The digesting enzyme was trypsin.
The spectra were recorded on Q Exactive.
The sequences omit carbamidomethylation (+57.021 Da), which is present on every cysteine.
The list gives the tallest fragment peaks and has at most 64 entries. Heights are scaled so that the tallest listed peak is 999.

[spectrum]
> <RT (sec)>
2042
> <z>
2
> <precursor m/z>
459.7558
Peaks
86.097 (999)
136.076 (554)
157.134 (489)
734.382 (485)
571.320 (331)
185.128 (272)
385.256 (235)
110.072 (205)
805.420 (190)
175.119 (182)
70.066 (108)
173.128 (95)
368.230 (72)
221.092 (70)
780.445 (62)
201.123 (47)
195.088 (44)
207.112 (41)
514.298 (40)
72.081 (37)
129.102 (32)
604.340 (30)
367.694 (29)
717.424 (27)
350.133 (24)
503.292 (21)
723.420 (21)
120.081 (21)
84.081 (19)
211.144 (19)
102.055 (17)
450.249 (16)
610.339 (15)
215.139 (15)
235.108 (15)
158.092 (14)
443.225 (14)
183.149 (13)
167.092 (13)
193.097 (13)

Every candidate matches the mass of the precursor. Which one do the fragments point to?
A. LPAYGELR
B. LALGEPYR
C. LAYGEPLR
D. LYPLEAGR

Choice C, LAYGEPLR. Count of matched b and y ions: 3 for A, 5 for B, 8 for C and 2 for D.

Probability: 99%
Ion assignments:
ion	m/z
immonium P	70.066
immonium L/I	86.097
immonium E	102.055
immonium Y	136.076
a2	157.134
y1-NH3	158.092
y1	175.119
PL-CO internal	183.149
b2	185.128
YG-CO internal	193.097
AY-CO internal	207.112
PL internal	211.144
YG internal	221.092
AY internal	235.108
YGE internal	350.133
y6^2+	367.694
y3-NH3	368.230
y3	385.256
y4	514.298
y5	571.320
y6	734.382
y7	805.420